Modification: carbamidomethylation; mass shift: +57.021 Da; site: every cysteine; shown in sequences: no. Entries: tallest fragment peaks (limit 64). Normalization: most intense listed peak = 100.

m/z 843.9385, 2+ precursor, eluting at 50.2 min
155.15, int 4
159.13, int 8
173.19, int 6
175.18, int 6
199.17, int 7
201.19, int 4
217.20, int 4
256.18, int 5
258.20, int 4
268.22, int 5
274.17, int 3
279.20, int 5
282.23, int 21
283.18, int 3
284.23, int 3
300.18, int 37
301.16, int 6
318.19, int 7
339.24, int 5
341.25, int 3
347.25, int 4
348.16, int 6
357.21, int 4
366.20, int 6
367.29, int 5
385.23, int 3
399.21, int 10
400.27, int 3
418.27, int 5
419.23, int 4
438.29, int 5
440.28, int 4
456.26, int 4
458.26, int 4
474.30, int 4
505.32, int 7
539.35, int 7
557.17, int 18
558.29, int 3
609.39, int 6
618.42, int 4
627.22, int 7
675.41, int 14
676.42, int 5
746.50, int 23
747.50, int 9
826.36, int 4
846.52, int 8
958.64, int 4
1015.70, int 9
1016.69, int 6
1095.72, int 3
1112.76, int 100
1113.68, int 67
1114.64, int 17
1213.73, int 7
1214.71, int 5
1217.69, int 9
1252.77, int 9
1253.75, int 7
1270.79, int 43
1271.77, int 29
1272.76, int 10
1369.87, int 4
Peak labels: y1 175.18, b2-H2O 199.17, b2 217.20, b3-H2O 300.18, b3 318.19, b4-H2O 399.21, y4 418.27, b5-H2O 456.26, b5 474.30, y5 505.32, y12++ 557.17, y6 618.42, y7 675.41, y7 isotope 676.42, y8 746.50, y8 isotope 747.50, y10 958.64, y11 1015.70, y11 isotope 1016.69, y12-NH3 1095.72, y12 1112.76, y12 isotope 1113.68, y13 1213.73, y13 isotope 1214.71, y14-H2O 1252.77, y14 1270.79, y14 isotope 1271.77, y15 1369.87
Proposed peptides:
* DTTVGTPGLVAGLSGGER [99%]
Modifications: none
Calculated monoisotopic mass: 1685.8584 Da
Precursor mass error: +2.4 ppm
Backbone bonds with an ion: 13 of 17
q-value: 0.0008
Species: Trypanosoma brucei
Observed mass: 1685.862 Da

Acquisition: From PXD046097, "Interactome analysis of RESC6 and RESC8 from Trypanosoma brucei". Taxonomy: Trypanosoma brucei. The protease here was trypsin. Spectra from Orbitrap Fusion Lumos, fragmentation method HCD. Fragment m/z values are accurate only to about 0.5.